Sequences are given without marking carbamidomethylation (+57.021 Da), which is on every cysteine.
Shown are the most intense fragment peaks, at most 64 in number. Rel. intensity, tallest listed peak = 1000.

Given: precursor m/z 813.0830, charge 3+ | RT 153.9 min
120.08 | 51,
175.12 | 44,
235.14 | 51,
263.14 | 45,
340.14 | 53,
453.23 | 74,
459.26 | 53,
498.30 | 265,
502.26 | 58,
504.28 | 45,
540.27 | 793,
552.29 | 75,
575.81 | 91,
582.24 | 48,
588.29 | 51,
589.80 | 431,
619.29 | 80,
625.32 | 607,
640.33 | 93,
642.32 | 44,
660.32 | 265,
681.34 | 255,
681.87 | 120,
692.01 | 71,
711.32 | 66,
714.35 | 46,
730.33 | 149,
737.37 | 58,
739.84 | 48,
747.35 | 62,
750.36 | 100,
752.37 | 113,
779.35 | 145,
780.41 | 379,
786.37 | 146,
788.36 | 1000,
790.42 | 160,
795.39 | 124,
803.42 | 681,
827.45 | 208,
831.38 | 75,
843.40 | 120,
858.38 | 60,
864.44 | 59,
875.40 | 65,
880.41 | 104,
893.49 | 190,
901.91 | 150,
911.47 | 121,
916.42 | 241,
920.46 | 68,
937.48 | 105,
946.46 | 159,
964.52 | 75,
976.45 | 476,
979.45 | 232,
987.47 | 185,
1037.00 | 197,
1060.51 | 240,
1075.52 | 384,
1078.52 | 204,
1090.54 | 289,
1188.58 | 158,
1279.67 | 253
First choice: IRIDPMTHDVALVTQQNWDGK
ID confidence: almost certain
Mods: none
Bonds covered: 11 of 20
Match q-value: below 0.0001
Species: Toxoplasma gondii
Residues whose order the peaks leave open: I1-D4, P5-T7, N17-K21
Assigned peaks: 540.27 [b9^2+], 625.32 [b11^2+], 976.45 [y8], 589.80 [b10^2+], 1075.52 [y9], 498.30 [b4], 827.45 [b7], 1188.58 [y10], 730.33 [y6-NH3], 681.87 [b12^2+], 619.29 [y5], 964.52 [b8], 875.40 [y7], 747.35 [y6], 858.38 [y7-NH3], 737.37 [y13^2+]

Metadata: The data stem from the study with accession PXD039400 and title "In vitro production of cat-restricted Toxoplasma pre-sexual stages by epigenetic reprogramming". Species in the dataset: Homo sapiens and Toxoplasma gondii RH. Protein cleavage by trypsin. Spectra were acquired on Q Exactive HF.